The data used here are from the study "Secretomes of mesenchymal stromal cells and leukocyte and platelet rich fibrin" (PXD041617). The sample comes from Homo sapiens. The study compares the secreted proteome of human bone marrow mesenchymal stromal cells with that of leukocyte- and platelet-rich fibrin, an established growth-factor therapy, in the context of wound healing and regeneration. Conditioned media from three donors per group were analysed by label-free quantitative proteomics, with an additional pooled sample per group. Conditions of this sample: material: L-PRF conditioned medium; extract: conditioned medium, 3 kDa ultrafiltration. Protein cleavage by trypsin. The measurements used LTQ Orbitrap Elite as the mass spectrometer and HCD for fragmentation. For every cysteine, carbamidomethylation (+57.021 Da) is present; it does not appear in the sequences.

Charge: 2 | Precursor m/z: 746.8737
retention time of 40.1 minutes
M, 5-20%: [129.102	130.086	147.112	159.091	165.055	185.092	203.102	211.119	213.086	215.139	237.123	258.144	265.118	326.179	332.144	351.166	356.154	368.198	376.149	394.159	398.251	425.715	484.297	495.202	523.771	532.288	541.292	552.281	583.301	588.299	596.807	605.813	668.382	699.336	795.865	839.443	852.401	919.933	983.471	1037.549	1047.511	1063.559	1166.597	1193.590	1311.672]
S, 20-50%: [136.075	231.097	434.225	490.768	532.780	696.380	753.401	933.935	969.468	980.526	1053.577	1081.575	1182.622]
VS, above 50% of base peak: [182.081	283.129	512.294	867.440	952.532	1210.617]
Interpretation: ARVANPSGNLTETY (near certain, 99%)
Molecular formula: C63H101N19O23 | Backbone bonds with an ion: 9 of 13 | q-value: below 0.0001 | Taxon: Homo sapiens | Observed mass: 1491.733 Da | Residues the ladder does not order: A1-A4, P6-S7
Marked peaks: {"512.294": "b5+", "283.129": "y2+", "867.440": "b9+", "1210.617": "b12+", "182.081": "y1+", "952.532": "a10+", "980.526": "b10+", "1081.575": "b11+", "1182.622": "a12+", "136.075": "Imm-Y", "532.780": "b11-NH3++", "490.768": "b10++", "231.097": "int. TE", "1053.577": "a11+", "753.401": "b8+", "696.380": "b7+", "434.225": "b9++", "203.102": "int. TE-CO", "532.288": "b11-H2O++", "541.292": "b11++", "398.251": "b4+", "1063.559": "b11-H2O+", "213.086": "int. TE-H2O", "265.118": "y2-H2O+", "596.807": "b12-H2O++", "356.154": "int. NPSG", "332.144": "int. TET", "185.092": "int. PS", "839.443": "a9+", "605.813": "b12++", "394.159": "y3-H2O+", "484.297": "a5+", "425.715": "b9-NH3++", "1311.672": "b13+", "368.198": "b8-H2O++", "668.382": "a7+", "211.119": "b2-NH3+", "215.139": "int. LT", "1193.590": "b12-NH3+"}